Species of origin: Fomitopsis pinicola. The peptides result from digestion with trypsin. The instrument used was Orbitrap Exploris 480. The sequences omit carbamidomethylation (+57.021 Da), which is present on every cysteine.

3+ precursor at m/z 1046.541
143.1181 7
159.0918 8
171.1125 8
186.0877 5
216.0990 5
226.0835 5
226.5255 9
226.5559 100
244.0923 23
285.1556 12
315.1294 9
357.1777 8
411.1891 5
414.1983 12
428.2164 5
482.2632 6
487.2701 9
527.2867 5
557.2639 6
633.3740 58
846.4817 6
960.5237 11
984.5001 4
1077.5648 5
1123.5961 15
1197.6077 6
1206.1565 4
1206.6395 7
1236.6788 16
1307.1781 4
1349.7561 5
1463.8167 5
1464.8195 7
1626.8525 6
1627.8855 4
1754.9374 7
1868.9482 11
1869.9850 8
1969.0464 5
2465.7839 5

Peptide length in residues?
28 residues long.

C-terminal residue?
K (lysine).

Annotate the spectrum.
ion	m/z
y6	633.3740
y8	846.4817
y9	960.5237
y10	1123.5961
y11	1236.6788
y12	1349.7561
y13	1463.8167
y14	1626.8525
y15	1754.9374
y16	1868.9482
y18 2+	1077.5648
b2	171.1125
b3	285.1556
b4	414.1983
b5	527.2867
b10	984.5001
y21-NH3 2+	1197.6077
a2	143.1181
internal AN	186.0877
internal NE-CO	216.0990
internal NE-H2O	226.0835
internal NE	244.0923
internal ANE	315.1294
internal NEL	357.1777
internal ANEL	428.2164
internal PFGGK	487.2701
imm(W)	159.0918
y13 isotope	1464.8195

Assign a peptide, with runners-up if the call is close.
VANELEAGTVWVNQYNILYNNVPFGGKK
Match confidence: 99%
Competing matches: nothing close

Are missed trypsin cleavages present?
1 (after K27).